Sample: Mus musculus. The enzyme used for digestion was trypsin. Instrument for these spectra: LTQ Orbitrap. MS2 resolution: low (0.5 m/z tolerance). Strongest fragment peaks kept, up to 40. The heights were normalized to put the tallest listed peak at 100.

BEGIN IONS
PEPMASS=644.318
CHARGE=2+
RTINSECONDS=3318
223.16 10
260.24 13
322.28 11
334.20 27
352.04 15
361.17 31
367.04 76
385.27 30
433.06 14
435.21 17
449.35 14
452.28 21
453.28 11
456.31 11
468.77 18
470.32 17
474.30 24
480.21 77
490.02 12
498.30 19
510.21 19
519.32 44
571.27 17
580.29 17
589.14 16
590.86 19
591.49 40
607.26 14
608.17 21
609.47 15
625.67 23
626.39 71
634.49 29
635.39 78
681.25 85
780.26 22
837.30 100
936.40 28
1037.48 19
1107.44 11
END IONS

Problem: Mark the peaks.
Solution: [(580.29, "y4"), (681.25, "y5"), (780.26, "y6"), (837.30, "y7"), (936.40, "y8"), (468.77, "y8++"), (1037.48, "y9"), (519.32, "y9++"), (352.04, "b3"), (607.26, "b6"), (1107.44, "b10"), (510.21, "y9-H2O++"), (334.20, "b3-H2O"), (433.06, "b4-H2O"), (589.14, "b6-H2O"), (223.16, "a2"), (635.39, "parent-H2O++")]

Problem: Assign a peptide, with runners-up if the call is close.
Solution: SYTVGVTMMHR(+6.02)
Confidence: secure

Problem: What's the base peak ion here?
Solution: m/z 837.30 represents y7, namely the last 7 residues (GVTMMHR), charge 1+.

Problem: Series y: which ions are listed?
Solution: y4, y5, y6, y7, y8 and y9.